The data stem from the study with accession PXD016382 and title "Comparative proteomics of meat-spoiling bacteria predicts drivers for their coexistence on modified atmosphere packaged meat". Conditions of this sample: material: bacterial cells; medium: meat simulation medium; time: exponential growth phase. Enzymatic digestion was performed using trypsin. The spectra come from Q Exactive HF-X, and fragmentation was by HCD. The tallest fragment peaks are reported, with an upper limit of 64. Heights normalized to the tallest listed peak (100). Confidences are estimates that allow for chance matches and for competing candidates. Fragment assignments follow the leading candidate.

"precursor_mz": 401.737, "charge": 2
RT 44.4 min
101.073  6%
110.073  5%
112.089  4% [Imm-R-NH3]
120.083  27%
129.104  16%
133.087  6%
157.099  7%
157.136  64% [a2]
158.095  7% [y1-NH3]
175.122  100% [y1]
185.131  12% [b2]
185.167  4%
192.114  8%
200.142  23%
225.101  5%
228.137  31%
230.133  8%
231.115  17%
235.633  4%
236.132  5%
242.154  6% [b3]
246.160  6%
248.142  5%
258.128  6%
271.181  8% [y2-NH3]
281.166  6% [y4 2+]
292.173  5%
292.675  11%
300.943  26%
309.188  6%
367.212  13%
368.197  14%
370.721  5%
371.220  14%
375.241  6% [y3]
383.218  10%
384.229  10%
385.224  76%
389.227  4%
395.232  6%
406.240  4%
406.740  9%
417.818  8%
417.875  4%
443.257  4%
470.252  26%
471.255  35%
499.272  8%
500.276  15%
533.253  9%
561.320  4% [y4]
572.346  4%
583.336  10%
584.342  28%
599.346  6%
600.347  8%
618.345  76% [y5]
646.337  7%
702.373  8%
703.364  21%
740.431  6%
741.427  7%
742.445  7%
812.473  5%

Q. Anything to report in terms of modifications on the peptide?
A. None.

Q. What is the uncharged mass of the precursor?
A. Using (m/z − 1.00728) × 2, the mass is 801.459 Da.

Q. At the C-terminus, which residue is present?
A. Arginine, written R.

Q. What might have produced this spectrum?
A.
1) AIGWSLR | fairly high
Further peaks fit a co-eluting peptide: QFLAGVLSHAR (3+), giving 246.160 is y2, 383.218 is y3, 389.227 is b3, 470.252 is y4, 583.336 is y5